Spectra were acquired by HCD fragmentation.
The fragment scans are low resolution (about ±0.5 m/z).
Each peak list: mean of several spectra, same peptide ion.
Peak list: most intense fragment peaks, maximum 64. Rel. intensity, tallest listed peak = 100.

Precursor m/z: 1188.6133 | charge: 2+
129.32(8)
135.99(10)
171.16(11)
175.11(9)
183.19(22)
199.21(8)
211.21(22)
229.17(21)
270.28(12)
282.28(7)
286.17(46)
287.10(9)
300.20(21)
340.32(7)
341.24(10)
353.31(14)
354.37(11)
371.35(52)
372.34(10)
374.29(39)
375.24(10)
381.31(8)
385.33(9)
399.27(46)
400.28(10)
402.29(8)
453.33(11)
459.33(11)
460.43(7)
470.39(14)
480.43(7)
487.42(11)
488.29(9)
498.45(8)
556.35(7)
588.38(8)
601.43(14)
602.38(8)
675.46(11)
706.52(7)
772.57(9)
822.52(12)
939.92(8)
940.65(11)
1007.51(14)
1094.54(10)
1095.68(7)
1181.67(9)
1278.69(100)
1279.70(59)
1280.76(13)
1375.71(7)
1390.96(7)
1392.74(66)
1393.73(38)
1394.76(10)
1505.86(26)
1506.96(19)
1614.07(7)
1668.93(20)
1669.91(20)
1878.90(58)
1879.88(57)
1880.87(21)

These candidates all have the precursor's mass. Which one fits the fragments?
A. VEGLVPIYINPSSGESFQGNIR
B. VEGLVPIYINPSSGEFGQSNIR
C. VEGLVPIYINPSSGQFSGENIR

Option C. Matched b and y ions per candidate: 16 for A, 15 for B and 18 for C.

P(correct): 99%
Peak assignments:
y12	1278.69
y13	1392.74
y12 iso1	1279.70
y17	1878.90
y17 iso1	1879.88
a4	371.35
b4	399.27
b3	286.17
y13 iso1	1393.73
y14	1505.86
b2-H2O	211.21
b2	229.17
y15	1668.93
y15 iso1	1669.91
y14 iso1	1506.96
a5	470.39
y9	1007.51
y2-H2O	270.28
y7	822.52
y6	675.46
Y immonium	135.99
b4 iso1	400.28
y10	1094.54
y11	1181.67
y3-NH3	385.33
y1	175.11
b4-H2O	381.31
y17^2	939.92
b5	498.45
y3	402.29
y5	588.38
y13-NH3	1375.71
b5-H2O	480.43
y10 iso1	1095.68